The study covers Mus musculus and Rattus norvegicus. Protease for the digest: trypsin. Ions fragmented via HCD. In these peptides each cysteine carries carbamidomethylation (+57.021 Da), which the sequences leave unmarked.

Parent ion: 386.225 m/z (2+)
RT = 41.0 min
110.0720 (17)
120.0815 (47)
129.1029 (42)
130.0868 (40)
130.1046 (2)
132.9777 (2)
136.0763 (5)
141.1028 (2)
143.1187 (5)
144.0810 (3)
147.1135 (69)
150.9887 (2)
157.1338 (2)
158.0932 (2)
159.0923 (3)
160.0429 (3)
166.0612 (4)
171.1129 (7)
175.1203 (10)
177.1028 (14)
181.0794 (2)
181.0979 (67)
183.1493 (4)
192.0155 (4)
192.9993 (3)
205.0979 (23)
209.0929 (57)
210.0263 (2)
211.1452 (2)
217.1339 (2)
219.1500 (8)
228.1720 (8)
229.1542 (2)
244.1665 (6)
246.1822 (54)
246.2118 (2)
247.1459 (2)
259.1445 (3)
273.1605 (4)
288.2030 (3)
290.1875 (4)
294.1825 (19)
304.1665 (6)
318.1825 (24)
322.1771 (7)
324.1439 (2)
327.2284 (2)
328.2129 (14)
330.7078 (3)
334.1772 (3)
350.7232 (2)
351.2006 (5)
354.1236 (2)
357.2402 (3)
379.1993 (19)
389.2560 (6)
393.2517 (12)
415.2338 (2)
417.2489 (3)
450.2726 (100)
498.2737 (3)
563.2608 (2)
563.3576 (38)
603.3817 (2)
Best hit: [Glu->pyro-Glu]-EPLGFVK
Confidence: 90%
Runners-up: n/a
Modifications: cyclisation to pyroglutamate on the N-terminus | Elemental formula: C38H58N8O9 | Calculated monoisotopic mass: 770.4327 Da | Neutral mass: 770.435 Da
Assignments: 120.0815 (imm. F) | 129.1029 (y1-H2O) | 130.0868 (y1-NH3) | 130.1046 (y1-H2O M+1) | 143.1187 (int LG-CO) | 147.1135 (y1) | 171.1129 (int LG) | 177.1028 (int GF-CO) | 181.0979 (a2) | 183.1493 (int PL-CO) | 205.0979 (int GF) | 209.0929 (b2) | 211.1452 (int PL) | 219.1500 (int FV-CO) | 228.1720 (y2-H2O) | 229.1542 (y2-NH3) | 246.1822 (y2) | 247.1459 (int FV) | 294.1825 (a3) | 304.1665 (b3-H2O) | 318.1825 (int LGF) | 322.1771 (b3) | 330.7078 (y6^2) | 379.1993 (b4) | 393.2517 (y3) | 415.2338 (int PLGF) | 417.2489 (int LGFV) | 450.2726 (y4) | 563.3576 (y5)